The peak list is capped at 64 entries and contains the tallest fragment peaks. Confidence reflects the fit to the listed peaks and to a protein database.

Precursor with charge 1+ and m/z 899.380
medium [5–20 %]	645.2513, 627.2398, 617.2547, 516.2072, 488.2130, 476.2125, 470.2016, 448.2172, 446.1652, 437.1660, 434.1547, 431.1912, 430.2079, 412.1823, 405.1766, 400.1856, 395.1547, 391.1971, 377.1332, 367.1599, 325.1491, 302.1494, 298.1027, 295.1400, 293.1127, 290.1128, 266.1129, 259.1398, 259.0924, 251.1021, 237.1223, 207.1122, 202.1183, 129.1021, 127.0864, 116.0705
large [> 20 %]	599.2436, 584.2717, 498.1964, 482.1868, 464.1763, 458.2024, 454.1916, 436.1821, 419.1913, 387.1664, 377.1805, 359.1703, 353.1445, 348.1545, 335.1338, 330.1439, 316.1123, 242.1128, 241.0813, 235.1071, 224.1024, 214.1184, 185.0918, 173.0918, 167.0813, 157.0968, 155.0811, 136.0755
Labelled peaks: imm. Y 136.0755, y2 237.1223, b2 259.0924, b3 316.1123, b4-H2O 395.1547, y3 400.1856, b5-H2O 482.1868, y5 584.2717, b6-H2O 645.2513
Peptide call: EEGPSYAF (90%)
Monoisotopic mass: 898.3709 Da | Share of listed intensity explained: 13% | Bond coverage: 4 of 7 | Protein match: Codanin-1 (CDAN1, Q8IWY9) | Protein's organism: Homo sapiens | Residues the ladder does not order: P4-S5, A7-F8

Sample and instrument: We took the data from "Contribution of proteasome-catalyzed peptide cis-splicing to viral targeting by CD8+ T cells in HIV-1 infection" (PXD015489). The sample material stems from Homo sapiens. Sample conditions: strain: C8166; material: T cell line cells; treatment: uninfected; extract: HLA class I-bound peptides (W6/32 immunoprecipitation). These peptides were analyzed without prior protease digestion. What were the spectra measured on? Orbitrap Fusion Lumos.